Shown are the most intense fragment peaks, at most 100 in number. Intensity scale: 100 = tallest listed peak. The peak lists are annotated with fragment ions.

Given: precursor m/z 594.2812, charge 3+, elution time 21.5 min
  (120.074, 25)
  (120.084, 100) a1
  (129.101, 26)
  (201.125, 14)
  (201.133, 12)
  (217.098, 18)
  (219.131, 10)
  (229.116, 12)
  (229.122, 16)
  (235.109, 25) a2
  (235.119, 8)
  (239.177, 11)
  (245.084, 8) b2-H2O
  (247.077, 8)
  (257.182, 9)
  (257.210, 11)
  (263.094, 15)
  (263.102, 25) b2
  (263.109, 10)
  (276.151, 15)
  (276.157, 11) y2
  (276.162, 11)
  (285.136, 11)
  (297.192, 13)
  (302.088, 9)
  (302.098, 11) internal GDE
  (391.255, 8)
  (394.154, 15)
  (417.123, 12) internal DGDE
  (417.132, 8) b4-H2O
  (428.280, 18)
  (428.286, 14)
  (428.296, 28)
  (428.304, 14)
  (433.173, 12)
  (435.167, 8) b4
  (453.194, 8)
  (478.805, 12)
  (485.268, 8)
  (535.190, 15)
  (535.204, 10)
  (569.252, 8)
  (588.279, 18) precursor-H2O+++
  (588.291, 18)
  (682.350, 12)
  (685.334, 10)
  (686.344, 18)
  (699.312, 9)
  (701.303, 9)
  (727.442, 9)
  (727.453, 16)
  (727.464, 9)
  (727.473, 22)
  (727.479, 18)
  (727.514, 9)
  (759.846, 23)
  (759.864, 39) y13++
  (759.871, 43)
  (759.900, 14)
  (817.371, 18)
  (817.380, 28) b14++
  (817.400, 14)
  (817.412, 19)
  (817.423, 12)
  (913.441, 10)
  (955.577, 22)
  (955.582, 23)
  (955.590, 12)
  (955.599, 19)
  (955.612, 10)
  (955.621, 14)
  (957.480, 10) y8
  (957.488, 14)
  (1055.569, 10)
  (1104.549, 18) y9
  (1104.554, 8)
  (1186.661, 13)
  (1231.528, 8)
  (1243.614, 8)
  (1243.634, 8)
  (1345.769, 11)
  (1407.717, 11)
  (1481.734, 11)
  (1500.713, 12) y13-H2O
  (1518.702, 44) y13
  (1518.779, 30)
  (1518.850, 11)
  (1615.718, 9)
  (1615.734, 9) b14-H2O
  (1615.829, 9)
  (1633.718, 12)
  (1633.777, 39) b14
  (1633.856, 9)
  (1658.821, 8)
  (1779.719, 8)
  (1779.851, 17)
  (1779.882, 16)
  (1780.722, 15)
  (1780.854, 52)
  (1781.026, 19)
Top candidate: FDGDEIFHVDMAKKE, probability 90%
Mods: none; Elemental formula: C79H117N19O26S; Precursor error: +4.5 ppm; Matched intensity: 27%; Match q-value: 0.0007; Source protein: HLA class II histocompatibility antigen, DR alpha chain (HLA-DRA, P01903); Residues: 51-65; Protein's organism: Homo sapiens; Residues whose order the peaks leave open: F1-D2, G3-D4, E5-I6, H8-K13

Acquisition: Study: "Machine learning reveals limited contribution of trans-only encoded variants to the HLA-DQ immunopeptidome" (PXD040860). The origin of the sample is Homo sapiens. Sample details: run type: fraction series; strain: IHW09075; material: HLA-homozygous B lymphoblastoid cells; medium: RPMI with 15% fetal bovine serum and sodium pyruvate; extract: HLA-DQ-bound peptides (SPVL3 antibody affinity eluate); fraction: RP-HPLC fraction 21. Sample preparation did not include digestion with a protease. Acquisition instrument: TripleTOF 5600.